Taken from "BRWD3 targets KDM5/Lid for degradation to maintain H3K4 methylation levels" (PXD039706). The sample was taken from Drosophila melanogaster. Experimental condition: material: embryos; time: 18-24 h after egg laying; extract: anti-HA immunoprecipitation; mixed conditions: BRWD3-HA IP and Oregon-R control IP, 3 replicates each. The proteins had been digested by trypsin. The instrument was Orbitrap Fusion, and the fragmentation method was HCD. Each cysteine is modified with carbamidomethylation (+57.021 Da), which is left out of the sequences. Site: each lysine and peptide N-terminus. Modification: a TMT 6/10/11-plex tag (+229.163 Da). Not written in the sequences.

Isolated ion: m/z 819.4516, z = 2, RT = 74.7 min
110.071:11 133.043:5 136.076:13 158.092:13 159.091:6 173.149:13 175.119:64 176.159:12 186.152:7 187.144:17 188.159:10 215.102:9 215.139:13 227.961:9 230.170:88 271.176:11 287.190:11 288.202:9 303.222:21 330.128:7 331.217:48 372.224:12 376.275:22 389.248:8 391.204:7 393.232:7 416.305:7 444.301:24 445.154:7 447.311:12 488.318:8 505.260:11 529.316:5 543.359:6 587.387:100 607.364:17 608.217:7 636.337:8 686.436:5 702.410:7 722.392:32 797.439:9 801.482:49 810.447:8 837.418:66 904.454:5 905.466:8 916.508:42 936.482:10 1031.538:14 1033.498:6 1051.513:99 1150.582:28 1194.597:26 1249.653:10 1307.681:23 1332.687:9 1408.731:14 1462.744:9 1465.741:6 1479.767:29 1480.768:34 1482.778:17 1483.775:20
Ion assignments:
- immonium Y, 136.076
- y1-NH3, 158.092
- y1, 175.119
- int TI-CO, 187.144
- int DV, 215.102
- int TI, 215.139
- cleaved tag, 230.170
- y2-NH3, 271.176
- y2, 288.202
- a1, 303.222
- int DDV, 330.128
- b1, 331.217
- y3-NH3, 372.224
- y3, 389.248
- a2, 416.305
- b2, 444.301
- int DDVD, 445.154
- y4, 488.318
- y5, 587.387
- b3, 607.364
- y6, 702.410
- b4, 722.392
- y7, 801.482
- precursor-H2O^2, 810.447
- b5, 837.418
- y8, 916.508
- b6, 936.482
- y9, 1031.538
- b7-H2O, 1033.498
- b7, 1051.513
- b8, 1150.582
- y10, 1194.597
- b9, 1249.653
- y11, 1307.681
- b10-H2O, 1332.687
Best candidate: TLYDDVDVVTIR
Posterior probability: 99%
Protein: Probable isocitrate dehydrogenase [NAD] subunit alpha, mitochondrial (Idh3a, Q9VWH4); Location: 151-162; Organism: Drosophila melanogaster